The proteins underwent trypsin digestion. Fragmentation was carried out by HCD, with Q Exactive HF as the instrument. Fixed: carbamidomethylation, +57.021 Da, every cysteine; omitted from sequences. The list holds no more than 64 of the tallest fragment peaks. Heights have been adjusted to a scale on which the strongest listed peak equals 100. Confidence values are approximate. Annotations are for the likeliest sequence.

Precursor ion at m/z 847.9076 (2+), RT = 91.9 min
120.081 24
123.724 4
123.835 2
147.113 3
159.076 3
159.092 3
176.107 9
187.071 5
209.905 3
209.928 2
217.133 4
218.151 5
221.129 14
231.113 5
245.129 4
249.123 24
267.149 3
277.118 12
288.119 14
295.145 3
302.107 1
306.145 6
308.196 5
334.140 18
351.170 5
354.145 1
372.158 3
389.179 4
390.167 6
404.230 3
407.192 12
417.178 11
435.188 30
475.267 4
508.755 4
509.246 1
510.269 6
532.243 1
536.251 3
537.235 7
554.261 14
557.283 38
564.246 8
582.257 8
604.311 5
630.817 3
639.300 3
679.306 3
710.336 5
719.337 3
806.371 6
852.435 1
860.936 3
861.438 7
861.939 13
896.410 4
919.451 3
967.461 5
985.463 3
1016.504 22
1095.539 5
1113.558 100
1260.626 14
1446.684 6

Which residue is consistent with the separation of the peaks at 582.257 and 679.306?
The spacing of 97.049 matches proline (P), whose residue mass is 97.053.

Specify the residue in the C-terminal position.
Lysine, written K.

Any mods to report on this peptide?
Negative.

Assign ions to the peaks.
m/z 147.113: y1
m/z 218.151: y2
m/z 404.230: y3
m/z 475.267: y4
m/z 604.311: y5
m/z 719.337: y6
m/z 806.371: y7
m/z 919.451: y8
m/z 1016.504: y9
m/z 508.755: y9^2
m/z 1113.558: y10
m/z 557.283: y10^2
m/z 1260.626: y11
m/z 630.817: y11^2
m/z 1446.684: y13
m/z 249.123: b2
m/z 306.145: b3
m/z 435.188: b4
m/z 582.257: b5
m/z 679.306: b6
m/z 1095.539: y10-H2O
m/z 231.113: b2-H2O
m/z 417.178: b4-H2O
m/z 564.246: b5-H2O
m/z 221.129: a2
m/z 407.192: a4
m/z 554.261: a5
m/z 159.076: int. TG
m/z 187.071: int. GE
m/z 217.133: int. FP-CO
m/z 245.129: int. FP
m/z 277.118: int. EF
m/z 288.119: int. TGE
m/z 308.196: int. PPL
m/z 334.140: int. GEF
m/z 639.300: int. PPLSDE
m/z 120.081: immonium F
m/z 159.092: immonium W

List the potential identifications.
- FTGEFPPLSDEAWAK: 99%

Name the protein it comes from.
Heme A synthase COX15 (COX15, Q9FKT8), residues 134 to 148 (not unique: other genes encoding it, 1).

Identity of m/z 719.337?
m/z 719.337 is y6: the last 6 residues (DEAWAK), charge 1+.